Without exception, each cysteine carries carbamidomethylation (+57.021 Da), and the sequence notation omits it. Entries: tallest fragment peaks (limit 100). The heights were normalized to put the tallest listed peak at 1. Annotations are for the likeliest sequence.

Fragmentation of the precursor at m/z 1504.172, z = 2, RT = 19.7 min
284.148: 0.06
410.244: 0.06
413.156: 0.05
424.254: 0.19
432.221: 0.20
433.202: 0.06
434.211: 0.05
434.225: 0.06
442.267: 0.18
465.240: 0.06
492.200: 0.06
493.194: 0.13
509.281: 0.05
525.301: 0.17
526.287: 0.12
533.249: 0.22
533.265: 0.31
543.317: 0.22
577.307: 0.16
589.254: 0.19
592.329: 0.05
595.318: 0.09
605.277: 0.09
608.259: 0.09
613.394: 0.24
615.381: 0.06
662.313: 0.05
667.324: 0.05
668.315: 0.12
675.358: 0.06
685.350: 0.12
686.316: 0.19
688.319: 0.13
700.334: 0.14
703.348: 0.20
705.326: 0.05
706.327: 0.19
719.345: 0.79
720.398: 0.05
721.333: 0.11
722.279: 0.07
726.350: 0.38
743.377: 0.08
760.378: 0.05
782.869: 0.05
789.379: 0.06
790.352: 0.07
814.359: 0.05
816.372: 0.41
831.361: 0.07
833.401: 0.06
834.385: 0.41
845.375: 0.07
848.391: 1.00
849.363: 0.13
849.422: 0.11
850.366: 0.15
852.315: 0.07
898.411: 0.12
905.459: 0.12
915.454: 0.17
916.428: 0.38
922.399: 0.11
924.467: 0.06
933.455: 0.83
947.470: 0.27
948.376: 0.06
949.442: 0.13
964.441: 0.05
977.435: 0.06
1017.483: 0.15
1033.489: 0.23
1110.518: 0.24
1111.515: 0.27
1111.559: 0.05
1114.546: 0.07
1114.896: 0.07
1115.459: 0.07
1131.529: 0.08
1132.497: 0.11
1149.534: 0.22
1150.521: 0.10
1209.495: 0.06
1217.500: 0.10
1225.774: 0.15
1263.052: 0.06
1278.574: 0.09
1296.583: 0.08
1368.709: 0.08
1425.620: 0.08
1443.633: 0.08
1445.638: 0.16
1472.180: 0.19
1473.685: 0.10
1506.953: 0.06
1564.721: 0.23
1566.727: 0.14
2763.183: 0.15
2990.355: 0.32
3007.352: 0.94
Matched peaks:
b4-H2O 424.254
y4 432.221
b4 442.267
b5-H2O 525.301
b5-NH3 526.287
y5 533.265
b5 543.317
b6-NH3 686.316
b6 703.348
y6 719.345
y13 2+ 782.869
b7-H2O 816.372
y7-NH3 831.361
b7 834.385
y7 848.391
a8 905.459
b8-H2O 915.454
b8-NH3 916.428
b8 933.455
y8 947.470
b9-NH3 1017.483
y9 1110.518
y9 iso1 1111.515
b10-H2O 1131.529
b10-NH3 1132.497
b10 1149.534
b11-H2O 1278.574
b11 1296.583
b12-H2O 1425.620
b12 1443.633
precursor-CH4SO 2+ 1472.180
y13 1564.721
y23-NH3 2763.183
precursor 3007.352
Proposed sequence: QVTLTCMVTDFM(ox)PEDIYVEWTNNGK
Conf.: 99%
Other contenders: none in contention
Mods: oxidation on M12
Elemental formula: C131H199N31O44S3
Bond coverage: 14 of 24
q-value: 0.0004
Order not fixed by the main ion series: Q1-L4, T9-D10, P13-I16, N22-K25

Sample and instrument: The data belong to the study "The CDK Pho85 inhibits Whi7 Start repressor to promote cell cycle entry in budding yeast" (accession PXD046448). The sample analysed here came from Saccharomyces cerevisiae. Sample details: genotype: wild type. Peptides were produced with trypsin as the protease.